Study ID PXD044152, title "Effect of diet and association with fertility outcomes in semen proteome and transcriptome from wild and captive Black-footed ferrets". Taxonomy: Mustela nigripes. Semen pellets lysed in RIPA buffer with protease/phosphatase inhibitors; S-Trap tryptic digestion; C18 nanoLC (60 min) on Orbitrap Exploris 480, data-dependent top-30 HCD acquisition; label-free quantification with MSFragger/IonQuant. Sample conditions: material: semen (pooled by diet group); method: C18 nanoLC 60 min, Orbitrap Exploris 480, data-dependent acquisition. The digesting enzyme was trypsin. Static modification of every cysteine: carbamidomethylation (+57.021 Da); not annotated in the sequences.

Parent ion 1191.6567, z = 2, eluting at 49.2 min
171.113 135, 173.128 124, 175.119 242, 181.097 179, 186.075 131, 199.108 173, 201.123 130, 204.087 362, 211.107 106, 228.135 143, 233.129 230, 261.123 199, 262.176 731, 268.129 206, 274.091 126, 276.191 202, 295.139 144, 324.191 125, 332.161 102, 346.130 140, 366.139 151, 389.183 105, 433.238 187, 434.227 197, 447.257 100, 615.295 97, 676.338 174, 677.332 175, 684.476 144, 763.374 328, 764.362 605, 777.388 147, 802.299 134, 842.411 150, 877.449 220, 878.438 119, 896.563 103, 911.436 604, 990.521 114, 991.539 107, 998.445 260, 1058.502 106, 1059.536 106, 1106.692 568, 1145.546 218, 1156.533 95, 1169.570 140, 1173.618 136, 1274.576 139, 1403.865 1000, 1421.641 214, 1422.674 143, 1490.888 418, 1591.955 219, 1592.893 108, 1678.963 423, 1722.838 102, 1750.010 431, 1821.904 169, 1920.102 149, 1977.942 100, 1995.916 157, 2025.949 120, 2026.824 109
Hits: {"MMTVGIASTSPSLPLPDVLLLAR": 0.90}
Formula: C106H184N26O31S2
Intensity explained: 33%
Cleavages seen: 10 of 22
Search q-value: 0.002
Interpreted peaks: 1403.865 -> y13; 1106.692 -> y10; 1750.010 -> y17; 1678.963 -> y16; 1490.888 -> y14; 175.119 -> y1; 1591.955 -> y15; 1145.546 -> b12-18; 1920.102 -> y19; 684.476 -> y6; 346.130 -> b3-18; 1058.502 -> b11-18; 389.183 -> MTVG internal; 896.563 -> y8; 332.161 -> MTV internal; 615.295 -> b6-18